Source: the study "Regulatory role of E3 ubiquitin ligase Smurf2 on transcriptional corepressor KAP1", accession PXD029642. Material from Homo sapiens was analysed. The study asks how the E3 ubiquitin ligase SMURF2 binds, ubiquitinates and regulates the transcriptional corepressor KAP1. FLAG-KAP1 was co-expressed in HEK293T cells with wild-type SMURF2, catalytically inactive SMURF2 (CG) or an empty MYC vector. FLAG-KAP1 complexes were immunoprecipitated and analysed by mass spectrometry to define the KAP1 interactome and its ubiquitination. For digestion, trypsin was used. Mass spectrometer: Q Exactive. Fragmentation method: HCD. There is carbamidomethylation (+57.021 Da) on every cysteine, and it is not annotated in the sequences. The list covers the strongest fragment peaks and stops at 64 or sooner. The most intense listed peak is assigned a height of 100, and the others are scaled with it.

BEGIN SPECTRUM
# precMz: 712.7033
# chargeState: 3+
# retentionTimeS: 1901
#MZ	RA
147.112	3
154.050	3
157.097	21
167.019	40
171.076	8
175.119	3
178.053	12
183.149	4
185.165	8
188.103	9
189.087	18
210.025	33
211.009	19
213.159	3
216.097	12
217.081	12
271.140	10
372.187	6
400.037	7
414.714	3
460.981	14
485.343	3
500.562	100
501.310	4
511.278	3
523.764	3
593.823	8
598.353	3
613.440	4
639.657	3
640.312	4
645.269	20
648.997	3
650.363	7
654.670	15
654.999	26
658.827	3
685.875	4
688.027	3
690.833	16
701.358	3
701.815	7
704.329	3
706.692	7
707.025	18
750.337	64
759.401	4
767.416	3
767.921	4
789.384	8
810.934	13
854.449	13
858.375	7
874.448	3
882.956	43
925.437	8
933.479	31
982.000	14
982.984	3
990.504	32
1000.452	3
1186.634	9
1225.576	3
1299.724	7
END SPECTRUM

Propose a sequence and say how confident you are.
* GVNTGSSYALGSNAEDKPIKK, probability 99%

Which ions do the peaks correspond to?
147.112 -> y1+, 157.097 -> b2+, 271.140 -> b3+, 372.187 -> b4+, 485.343 -> y4+, 593.823 -> y11++, 613.440 -> y5+, 650.363 -> y12++, 706.692 -> p-H2O+++, 707.025 -> p-NH3+++, 767.416 -> y14++, 767.921 -> y14++ isotope, 810.934 -> y15++, 854.449 -> y16++, 874.448 -> y17-NH3++, 882.956 -> y17++, 933.479 -> y18++, 982.000 -> y19-NH3++, 990.504 -> y19++, 1186.634 -> y11+, 1299.724 -> y12+

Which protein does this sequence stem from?
Zinc finger protein 480 (ZNF480, Q8WV37), residues 106 to 126.

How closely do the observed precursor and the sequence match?
Calc. m/z 712.7026, error +1.0 ppm.

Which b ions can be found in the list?
b2, b3 and b4.

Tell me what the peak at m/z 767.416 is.
Ion: y14++. m/z: 767.416. Corresponds to the last 14 residues (YALGSNAEDKPIKK), charge 2+.